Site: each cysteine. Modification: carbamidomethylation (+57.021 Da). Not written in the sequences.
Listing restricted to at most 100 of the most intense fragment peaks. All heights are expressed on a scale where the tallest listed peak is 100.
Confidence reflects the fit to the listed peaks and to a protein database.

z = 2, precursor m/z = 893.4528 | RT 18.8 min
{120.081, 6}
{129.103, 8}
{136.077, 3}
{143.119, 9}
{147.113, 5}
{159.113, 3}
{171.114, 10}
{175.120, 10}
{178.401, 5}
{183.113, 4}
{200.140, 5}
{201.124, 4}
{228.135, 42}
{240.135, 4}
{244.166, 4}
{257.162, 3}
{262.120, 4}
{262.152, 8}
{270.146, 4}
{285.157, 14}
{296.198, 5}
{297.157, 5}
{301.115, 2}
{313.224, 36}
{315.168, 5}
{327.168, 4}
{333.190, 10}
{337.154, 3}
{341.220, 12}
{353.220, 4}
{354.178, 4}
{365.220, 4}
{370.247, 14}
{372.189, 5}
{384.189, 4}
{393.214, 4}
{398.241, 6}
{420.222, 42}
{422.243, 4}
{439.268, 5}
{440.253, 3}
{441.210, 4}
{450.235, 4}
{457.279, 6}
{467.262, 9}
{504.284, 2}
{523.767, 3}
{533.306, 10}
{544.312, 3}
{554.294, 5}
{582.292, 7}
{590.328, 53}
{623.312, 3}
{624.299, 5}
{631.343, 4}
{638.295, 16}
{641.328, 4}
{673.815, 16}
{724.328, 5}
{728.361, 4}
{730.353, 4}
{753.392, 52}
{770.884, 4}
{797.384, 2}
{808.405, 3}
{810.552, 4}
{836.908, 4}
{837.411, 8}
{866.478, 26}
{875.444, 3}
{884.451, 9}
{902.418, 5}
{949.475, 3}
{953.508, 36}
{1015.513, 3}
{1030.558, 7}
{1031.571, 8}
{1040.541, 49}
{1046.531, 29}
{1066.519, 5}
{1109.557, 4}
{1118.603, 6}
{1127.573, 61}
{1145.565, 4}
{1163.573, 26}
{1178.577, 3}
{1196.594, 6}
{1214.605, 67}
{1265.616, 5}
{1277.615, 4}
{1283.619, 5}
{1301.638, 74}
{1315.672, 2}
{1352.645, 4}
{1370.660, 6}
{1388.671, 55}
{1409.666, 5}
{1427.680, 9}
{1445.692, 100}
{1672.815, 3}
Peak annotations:
ion	m/z
y1	175.120
y2	262.152
y3	333.190
y4	420.222
y5	533.306
y6	590.328
y7	753.392
y8	866.478
y9	953.508
y10	1040.541
y11	1127.573
y12	1214.605
y13	1301.638
y14	1388.671
y15	1445.692
y17 2+	808.405
y18	1672.815
y18 2+	836.908
b2	171.114
b3	228.135
b4	341.220
b5	398.241
b13	1196.594
y11-H2O	1109.557
y13-H2O	1283.619
y14-H2O	1370.660
y15-H2O	1427.680
y16-H2O 2+	770.884
b6-H2O	467.262
b7-H2O	554.294
b8-H2O	641.328
b9-H2O	728.361
b11-H2O	902.418
b12-H2O	1015.513
b13-H2O	1178.577
a2	143.119
a3	200.140
a4	313.224
a5	370.247
precursor-H2O 2+	884.451
internal SL-H2O	183.113
internal SL	201.124
internal GGLG	285.157
internal GLGS	315.168
Imm-Y	136.077
Best candidate: LGGLGSSSSSSLYGLSASR
Conf.: near certain
Calculated monoisotopic mass: 1784.8905 Da
Precursor error: +0.3 ppm
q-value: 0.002
Neutral mass: 1784.891 Da
Residues the ladder does not order: none

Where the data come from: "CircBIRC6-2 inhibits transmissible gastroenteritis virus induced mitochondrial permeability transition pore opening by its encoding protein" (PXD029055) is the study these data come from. The sample analysed here came from Sus scrofa domesticus. Recorded for this sample: strain: IPEC-J2; material: cells; genotype: overexpression of Flag-BIRC6-236aa; treatment: TGEV infection; dose: 1 MOI; time: 12 h after infection; extract: IgG control immunoprecipitate. The protease here was trypsin. MS instrument: Orbitrap Fusion Lumos | fragmentation: HCD.